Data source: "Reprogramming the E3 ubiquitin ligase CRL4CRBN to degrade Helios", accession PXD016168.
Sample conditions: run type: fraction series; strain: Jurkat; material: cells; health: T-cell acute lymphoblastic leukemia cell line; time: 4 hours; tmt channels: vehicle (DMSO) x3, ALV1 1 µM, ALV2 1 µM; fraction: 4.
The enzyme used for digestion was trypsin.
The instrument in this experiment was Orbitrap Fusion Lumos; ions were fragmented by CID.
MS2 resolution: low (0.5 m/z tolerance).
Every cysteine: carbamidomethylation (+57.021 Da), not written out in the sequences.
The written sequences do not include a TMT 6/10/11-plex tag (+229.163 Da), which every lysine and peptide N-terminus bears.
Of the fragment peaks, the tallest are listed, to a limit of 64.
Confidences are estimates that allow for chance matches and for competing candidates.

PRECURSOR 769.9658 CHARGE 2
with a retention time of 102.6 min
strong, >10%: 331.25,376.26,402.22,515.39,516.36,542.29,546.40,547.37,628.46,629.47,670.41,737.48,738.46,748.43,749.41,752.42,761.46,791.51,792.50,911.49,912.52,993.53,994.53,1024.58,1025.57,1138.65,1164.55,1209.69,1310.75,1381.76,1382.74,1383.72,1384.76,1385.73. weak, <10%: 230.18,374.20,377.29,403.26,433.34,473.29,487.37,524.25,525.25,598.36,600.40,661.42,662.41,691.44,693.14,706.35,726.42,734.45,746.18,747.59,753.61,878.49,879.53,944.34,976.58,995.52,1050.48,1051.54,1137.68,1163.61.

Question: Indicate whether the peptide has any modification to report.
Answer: No, there is none to report.

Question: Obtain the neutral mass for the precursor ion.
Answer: Neutral mass: 1537.917 Da; formula: (m/z − 1.00728) × 2.

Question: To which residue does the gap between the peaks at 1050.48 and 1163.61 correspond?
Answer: The two peaks differ by 113.13; this matches leucine or isoleucine (L/I), residue mass 113.08.

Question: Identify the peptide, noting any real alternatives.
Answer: TALIYSDGLK (prob. 99%)

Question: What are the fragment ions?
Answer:
- y3, 546.40
- b3, 515.39
- b7, 993.53
- b4, 628.46
- y5, 748.43
- y6, 911.49
- b2, 402.22
- y1, 376.26
- y7, 1024.58
- b5, 791.51
- b1, 331.25
- y4, 661.42
- y1 iso1, 377.29
- b2 iso1, 403.26
- y8, 1137.68
- b6, 878.49
- b9, 1163.61
- b8, 1050.48
- a4, 600.40
- a3, 487.37
- a2, 374.20

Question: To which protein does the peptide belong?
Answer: Kinetochore-associated protein 1 (KNTC1, P50748), residues 504 to 513.